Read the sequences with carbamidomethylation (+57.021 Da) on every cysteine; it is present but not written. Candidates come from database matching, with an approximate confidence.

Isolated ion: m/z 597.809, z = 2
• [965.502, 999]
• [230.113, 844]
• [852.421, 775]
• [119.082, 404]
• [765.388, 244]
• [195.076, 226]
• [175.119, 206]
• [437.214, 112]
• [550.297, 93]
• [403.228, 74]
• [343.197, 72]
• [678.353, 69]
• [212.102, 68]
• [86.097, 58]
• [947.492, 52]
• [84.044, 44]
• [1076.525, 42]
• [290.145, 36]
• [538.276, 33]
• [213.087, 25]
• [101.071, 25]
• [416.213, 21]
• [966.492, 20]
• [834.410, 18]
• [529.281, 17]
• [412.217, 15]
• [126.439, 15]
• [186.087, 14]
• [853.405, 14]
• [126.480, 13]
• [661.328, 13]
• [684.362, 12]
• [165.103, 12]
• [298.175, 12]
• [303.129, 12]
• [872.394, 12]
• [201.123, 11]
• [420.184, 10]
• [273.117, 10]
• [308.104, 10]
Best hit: TQLSSQIFDR
P(correct): 0.99
Formula: C51H83N15O18; Bonds covered: 8 of 9; Protein match: NAD-dependent epimerase/dehydratase domain-containing protein (SMACR_00540, A0A8S9A1T6); Protein positions: 218-227; Taxon: Sordaria macrospora; Order taken from the database: T1-Q2
Matched peaks:
* 965.502 = y_8
* 230.113 = b_2
* 852.421 = y_7
* 765.388 = y_6
* 175.119 = y_1
* 437.214 = y_3
* 550.297 = y_4
* 343.197 = b_3
* 678.353 = y_5
* 212.102 = b_2-H2O
* 86.097 = immonium L/I
* 947.492 = y_8-H2O
* 84.044 = immonium Q-NH3
* 1076.525 = y_9-NH3
* 290.145 = y_2
* 538.276 = y_9-H2O++
* 213.087 = b_2-NH3
* 101.071 = immonium Q
* 416.213 = int. QLSS
* 834.410 = y_7-H2O
* 412.217 = b_4-H2O
* 661.328 = y_5-NH3
* 303.129 = int. SSQ
* 201.123 = int. LS
* 420.184 = y_3-NH3
* 273.117 = y_2-NH3

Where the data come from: The sample analysed here came from Sordaria macrospora. Sample conditions: strain: R19027 (wild type); genotype: wild type; genome: PRJNA391581; material: mycelium; time: 7 days; medium: BMM liquid medium; method: trypsin digestion, pH 8. The digest was prepared with trypsin.